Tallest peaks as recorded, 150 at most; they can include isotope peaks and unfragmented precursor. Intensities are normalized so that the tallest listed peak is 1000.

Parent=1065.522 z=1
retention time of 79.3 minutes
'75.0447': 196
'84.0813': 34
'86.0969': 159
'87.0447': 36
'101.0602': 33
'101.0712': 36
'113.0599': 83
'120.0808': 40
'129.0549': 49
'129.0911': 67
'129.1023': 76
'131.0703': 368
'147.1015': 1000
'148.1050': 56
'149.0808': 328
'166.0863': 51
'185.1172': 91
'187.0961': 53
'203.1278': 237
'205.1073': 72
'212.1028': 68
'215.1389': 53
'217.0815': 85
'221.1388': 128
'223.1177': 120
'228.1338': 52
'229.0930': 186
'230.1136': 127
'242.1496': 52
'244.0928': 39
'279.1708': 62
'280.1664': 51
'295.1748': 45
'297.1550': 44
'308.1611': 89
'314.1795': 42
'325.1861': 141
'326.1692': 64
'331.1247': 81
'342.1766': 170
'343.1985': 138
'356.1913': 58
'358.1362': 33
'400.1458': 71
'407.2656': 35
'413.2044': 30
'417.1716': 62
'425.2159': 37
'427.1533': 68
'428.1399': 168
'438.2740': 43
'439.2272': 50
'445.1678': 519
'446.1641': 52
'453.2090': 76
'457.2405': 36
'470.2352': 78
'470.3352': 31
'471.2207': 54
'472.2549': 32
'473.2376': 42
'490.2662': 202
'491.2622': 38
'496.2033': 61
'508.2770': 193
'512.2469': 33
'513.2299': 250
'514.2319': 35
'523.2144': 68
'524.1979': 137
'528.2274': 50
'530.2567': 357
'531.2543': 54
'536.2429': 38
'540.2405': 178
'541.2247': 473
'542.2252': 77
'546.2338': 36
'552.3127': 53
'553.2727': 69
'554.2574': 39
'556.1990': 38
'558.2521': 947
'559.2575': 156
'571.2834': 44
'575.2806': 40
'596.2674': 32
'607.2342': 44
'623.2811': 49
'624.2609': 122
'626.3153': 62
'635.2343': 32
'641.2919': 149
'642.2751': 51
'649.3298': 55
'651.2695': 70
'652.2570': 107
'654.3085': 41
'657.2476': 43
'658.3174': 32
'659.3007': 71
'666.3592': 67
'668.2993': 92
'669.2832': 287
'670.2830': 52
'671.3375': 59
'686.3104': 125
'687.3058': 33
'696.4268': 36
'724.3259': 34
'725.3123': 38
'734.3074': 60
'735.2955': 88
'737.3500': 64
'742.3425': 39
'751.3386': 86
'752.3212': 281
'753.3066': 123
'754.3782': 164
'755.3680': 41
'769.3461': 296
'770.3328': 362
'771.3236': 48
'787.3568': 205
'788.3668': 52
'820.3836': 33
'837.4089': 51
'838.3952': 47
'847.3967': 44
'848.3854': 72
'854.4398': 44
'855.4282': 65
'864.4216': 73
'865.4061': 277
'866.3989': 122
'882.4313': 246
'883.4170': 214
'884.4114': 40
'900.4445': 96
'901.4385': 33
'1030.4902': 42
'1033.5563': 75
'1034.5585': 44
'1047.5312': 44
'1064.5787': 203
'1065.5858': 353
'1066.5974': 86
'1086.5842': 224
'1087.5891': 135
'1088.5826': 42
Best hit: SENNIQTIF
Probability: 99%
Modified residues: none | Molecular formula: C46H72N12O17 | Calculated monoisotopic mass: 1064.5138 Da | Intensity explained: 40% | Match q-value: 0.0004 | Stretches of unproven order: S1-E2
Peak annotations: 86.0969 Imm-L/I; 101.0712 Imm-Q; 120.0808 Imm-F; 166.0863 y1; 217.0815 b2; 279.1708 y2; 325.1861 internal IQT-H2O; 331.1247 b3; 342.1766 internal NNI; 343.1985 internal IQT; 356.1913 internal NIQ; 358.1362 internal ENN; 417.1716 a4; 427.1533 b4-H2O; 428.1399 b4-NH3; 445.1678 b4; 457.2405 internal NIQT; 470.2352 internal NNIQ; 471.2207 internal ENNI; 490.2662 y4-H2O; 508.2770 y4; 530.2567 a5; 540.2405 b5-H2O; 541.2247 b5-NH3; 542.2252 b5-NH3 M+1; 558.2521 b5; 559.2575 b5 M+1; 658.3174 a6; 668.2993 b6-H2O; 669.2832 b6-NH3; 670.2830 b6-NH3 M+1; 686.3104 b6; 769.3461 b7-H2O; 770.3328 b7-NH3; 787.3568 b7; 788.3668 b7 M+1; 882.4313 b8-H2O; 883.4170 b8-NH3; 900.4445 b8

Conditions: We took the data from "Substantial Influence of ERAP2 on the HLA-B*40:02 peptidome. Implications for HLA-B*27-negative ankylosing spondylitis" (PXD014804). The sample was taken from Homo sapiens. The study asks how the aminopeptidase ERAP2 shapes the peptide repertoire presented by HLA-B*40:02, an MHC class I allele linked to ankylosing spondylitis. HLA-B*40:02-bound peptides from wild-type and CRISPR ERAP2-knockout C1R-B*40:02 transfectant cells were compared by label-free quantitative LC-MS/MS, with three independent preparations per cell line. Digestion: none; peptides measured without protease treatment. Fragmentation was carried out by HCD, with Q Exactive as the instrument.